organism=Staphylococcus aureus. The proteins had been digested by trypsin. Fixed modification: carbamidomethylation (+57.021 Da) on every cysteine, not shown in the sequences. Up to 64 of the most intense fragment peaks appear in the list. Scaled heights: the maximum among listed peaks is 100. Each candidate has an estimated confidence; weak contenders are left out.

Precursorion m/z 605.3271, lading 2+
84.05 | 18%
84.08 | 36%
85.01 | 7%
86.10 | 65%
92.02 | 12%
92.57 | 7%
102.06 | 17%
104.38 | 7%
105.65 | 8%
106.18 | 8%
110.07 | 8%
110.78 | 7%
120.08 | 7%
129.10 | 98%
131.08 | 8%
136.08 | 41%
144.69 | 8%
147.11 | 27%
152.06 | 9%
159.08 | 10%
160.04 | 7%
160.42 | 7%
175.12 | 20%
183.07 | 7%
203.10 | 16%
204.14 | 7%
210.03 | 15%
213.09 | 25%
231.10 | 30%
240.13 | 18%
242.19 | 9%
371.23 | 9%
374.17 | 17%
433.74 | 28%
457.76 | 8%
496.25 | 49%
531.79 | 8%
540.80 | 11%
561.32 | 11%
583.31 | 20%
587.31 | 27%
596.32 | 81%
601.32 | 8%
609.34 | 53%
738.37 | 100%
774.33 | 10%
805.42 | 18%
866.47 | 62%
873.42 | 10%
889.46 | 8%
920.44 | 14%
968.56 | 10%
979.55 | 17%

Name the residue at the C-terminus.
R = arginine.

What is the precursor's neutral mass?
It comes to 1208.640 Da, via (m/z − 1.00728) × 2.

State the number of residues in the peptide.
10 residues in total.

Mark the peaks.
| m/z | ion |
|---|---|
| 175.12 | y1 |
| 496.25 | y4 |
| 609.34 | y5 |
| 738.37 | y6 |
| 866.47 | y7 |
| 433.74 | y7++ |
| 979.55 | y8 |
| 540.80 | y9++ |
| 231.10 | b2 |
| 601.32 | b5 |
| 213.09 | b2-H2O |
| 583.31 | b5-H2O |
| 102.06 | a1 |
| 203.10 | a2 |
| 596.32 | precursor-H2O++ |
| 242.19 | internal-IK |
| 371.23 | internal-IKE |
| 84.05 | imm. E-H2O |
| 84.08 | imm. K-NH3 |
| 86.10 | imm. L/I |
| 136.08 | imm. Y |

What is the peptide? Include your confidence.
ETIKEIGYTR (prob. 99%)

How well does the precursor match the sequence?
Theory gives m/z 605.3273; the error is then -0.4 ppm.

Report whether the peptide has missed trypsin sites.
The chain stayed uncut after K4, which makes 1.

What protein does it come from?
S-adenosylmethionine synthase (metK, P50307), residues 73 to 82; the same sequence is also encoded elsewhere (other genes: 3).